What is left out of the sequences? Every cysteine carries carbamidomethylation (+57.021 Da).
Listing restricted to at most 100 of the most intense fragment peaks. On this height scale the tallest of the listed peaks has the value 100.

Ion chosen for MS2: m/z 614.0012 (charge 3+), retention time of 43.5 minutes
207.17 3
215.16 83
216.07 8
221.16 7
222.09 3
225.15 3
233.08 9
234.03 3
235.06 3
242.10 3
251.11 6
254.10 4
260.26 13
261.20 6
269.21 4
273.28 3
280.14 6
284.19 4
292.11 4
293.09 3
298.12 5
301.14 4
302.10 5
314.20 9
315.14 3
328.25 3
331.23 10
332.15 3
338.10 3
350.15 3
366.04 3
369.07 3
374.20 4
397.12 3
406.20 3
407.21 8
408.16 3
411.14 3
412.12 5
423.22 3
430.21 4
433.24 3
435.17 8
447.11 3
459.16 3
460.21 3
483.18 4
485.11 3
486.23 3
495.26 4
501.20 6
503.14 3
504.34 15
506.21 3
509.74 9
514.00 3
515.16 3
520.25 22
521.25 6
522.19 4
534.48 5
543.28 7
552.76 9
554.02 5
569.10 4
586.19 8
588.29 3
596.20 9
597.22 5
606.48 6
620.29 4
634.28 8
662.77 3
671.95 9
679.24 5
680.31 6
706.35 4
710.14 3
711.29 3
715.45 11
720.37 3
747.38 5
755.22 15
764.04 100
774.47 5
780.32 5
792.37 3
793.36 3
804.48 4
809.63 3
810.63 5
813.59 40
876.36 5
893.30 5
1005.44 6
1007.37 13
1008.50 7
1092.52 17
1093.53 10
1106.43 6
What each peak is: 215.16 = b2, 260.26 = y2, 314.20 = b3, 423.22 = y3, 509.74 = y13^3+, 520.25 = y4, 521.25 = y4 iso1, 634.28 = y5, 671.95 = y11^2+, 715.45 = y12^2+, 747.38 = y6, 764.04 = y13^2+, 813.59 = y14^2+, 1005.44 = y8, 1092.52 = y9
Best hit: TLVPSLHSEELNPYLK
Confidence: 0.99
Precursor error: +2.1 ppm
Share of listed intensity explained: 45%
From protein: Polyketide synthase PksM (pksM, P40872)
Protein's organism: Bacillus subtilis

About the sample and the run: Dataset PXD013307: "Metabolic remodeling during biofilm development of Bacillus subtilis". The sample comes from Bacillus subtilis subsp. subtilis NCIB 3610 = ATCC 6051 = DSM 10. Sample conditions: strain: NCIB 3610; material: pellicle biofilm cells; time: 28 h. The peptides come from proteins digested with trypsin. Fragmentation type: HCD. Low-resolution MS/MS; allow 0.5 m/z on fragment masses.